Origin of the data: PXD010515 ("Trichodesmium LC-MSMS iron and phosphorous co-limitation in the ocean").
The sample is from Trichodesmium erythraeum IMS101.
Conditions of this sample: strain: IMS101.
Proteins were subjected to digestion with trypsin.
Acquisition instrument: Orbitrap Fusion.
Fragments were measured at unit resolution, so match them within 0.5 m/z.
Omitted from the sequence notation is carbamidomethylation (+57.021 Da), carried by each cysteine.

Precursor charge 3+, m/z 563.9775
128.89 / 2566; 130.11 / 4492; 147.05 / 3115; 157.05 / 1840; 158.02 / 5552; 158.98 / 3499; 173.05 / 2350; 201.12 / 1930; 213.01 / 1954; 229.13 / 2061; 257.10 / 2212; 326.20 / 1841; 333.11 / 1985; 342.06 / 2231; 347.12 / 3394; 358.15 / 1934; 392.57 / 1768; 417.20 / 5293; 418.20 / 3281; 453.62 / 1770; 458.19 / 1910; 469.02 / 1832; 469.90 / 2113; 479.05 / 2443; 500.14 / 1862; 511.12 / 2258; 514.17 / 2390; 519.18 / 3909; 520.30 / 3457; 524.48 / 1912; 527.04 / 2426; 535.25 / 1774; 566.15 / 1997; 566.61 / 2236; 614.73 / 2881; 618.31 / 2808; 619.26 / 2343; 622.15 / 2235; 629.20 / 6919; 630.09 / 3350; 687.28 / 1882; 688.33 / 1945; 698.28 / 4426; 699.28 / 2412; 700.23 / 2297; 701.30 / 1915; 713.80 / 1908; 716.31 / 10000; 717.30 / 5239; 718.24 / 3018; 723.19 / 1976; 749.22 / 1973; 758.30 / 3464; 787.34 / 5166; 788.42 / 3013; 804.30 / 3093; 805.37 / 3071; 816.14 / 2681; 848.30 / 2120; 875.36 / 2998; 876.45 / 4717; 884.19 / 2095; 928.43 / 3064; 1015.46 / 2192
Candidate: RLFPDSVADAVTASLK
Confidence: 0.99
PTMs: none
Chemical formula: C75H124N20O24
Theoretical neutral mass: 1688.9097 Da
Mass error: +0.6 ppm
Intensity explained: 34%
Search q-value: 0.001
Source protein: Aldo/keto reductase (Tery_0458, Q119A8)
Location: 93-108
Observed mass: 1688.911 Da
Peptide ends: one end was not made by the enzyme
Order not shown by the fragments: R1-F3, D9-A10, S14-L15
Fragment annotation:
128.89 / 2566 = unassigned; 130.11 / 4492 = unassigned; 147.05 / 3115 = y1; 157.05 / 1840 = unassigned; 158.02 / 5552 = unassigned; 158.98 / 3499 = unassigned; 173.05 / 2350 = unassigned; 201.12 / 1930 = unassigned; 213.01 / 1954 = unassigned; 229.13 / 2061 = unassigned; 257.10 / 2212 = unassigned; 326.20 / 1841 = unassigned; 333.11 / 1985 = unassigned; 342.06 / 2231 = unassigned; 347.12 / 3394 = y3; 358.15 / 1934 = unassigned; 392.57 / 1768 = unassigned; 417.20 / 5293 = b3; 418.20 / 3281 = y4; 453.62 / 1770 = unassigned; 458.19 / 1910 = unassigned; 469.02 / 1832 = unassigned; 469.90 / 2113 = unassigned; 479.05 / 2443 = unassigned; 500.14 / 1862 = unassigned; 511.12 / 2258 = unassigned; 514.17 / 2390 = b4; 519.18 / 3909 = y5; 520.30 / 3457 = unassigned; 524.48 / 1912 = unassigned; 527.04 / 2426 = unassigned; 535.25 / 1774 = unassigned; 566.15 / 1997 = unassigned; 566.61 / 2236 = unassigned; 614.73 / 2881 = unassigned; 618.31 / 2808 = y6; 619.26 / 2343 = unassigned; 622.15 / 2235 = unassigned; 629.20 / 6919 = b5; 630.09 / 3350 = b5 isotope; 687.28 / 1882 = unassigned; 688.33 / 1945 = a6; 698.28 / 4426 = b6-H2O; 699.28 / 2412 = unassigned; 700.23 / 2297 = unassigned; 701.30 / 1915 = unassigned; 713.80 / 1908 = unassigned; 716.31 / 10000 = b6; 717.30 / 5239 = b6 isotope; 718.24 / 3018 = unassigned; 723.19 / 1976 = unassigned; 749.22 / 1973 = unassigned; 758.30 / 3464 = unassigned; 787.34 / 5166 = unassigned; 788.42 / 3013 = unassigned; 804.30 / 3093 = y8; 805.37 / 3071 = unassigned; 816.14 / 2681 = unassigned; 848.30 / 2120 = unassigned; 875.36 / 2998 = y9; 876.45 / 4717 = unassigned; 884.19 / 2095 = unassigned; 928.43 / 3064 = unassigned; 1015.46 / 2192 = unassigned